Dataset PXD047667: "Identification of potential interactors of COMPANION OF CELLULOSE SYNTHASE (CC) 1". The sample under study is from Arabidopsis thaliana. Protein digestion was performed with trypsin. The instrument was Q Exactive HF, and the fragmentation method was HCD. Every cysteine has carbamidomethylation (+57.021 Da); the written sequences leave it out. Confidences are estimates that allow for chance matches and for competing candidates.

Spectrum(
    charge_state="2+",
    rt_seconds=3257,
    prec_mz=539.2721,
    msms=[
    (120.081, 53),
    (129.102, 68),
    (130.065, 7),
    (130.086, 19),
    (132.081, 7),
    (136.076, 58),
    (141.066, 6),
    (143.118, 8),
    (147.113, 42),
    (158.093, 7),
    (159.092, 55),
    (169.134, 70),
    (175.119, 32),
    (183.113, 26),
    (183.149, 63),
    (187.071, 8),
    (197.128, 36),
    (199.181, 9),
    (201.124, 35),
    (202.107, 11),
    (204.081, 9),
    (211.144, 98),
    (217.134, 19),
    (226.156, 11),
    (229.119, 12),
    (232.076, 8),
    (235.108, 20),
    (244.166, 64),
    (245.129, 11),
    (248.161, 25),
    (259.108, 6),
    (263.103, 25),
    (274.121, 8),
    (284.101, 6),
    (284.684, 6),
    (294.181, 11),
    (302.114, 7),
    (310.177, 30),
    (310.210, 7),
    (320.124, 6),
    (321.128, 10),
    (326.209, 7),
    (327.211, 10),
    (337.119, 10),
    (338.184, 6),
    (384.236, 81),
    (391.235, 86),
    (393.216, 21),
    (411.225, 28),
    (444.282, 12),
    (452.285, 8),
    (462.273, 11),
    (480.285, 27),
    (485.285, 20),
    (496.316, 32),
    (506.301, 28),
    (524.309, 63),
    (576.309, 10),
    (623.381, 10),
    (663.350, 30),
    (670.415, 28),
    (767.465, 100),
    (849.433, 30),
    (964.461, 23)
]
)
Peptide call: IDWSNAPFK
Reliability: very strong
Other possibilities: n/a
Molecular formula: C51H72N12O14; Mass error: +0.5 ppm; Bonds covered: 8 of 8; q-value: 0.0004; Source protein: Xyloglucan endotransglucosylase/hydrolase protein 14 (XTH14, Q9ZSU4); Location: 207-215; Taxon: Arabidopsis thaliana; Neutral mass: 1076.530 Da; Residues whose order the peaks leave open: none
Peak annotations: 120.081: imm. F, 129.102: y1-H2O, 130.086: y1-NH3, 147.113: y1, 159.092: imm. W, 201.124: a2, 229.119: b2, 294.181: y2, 391.235: y3, 462.273: y4, 576.309: y5, 663.350: y6, 849.433: y7, 964.461: y8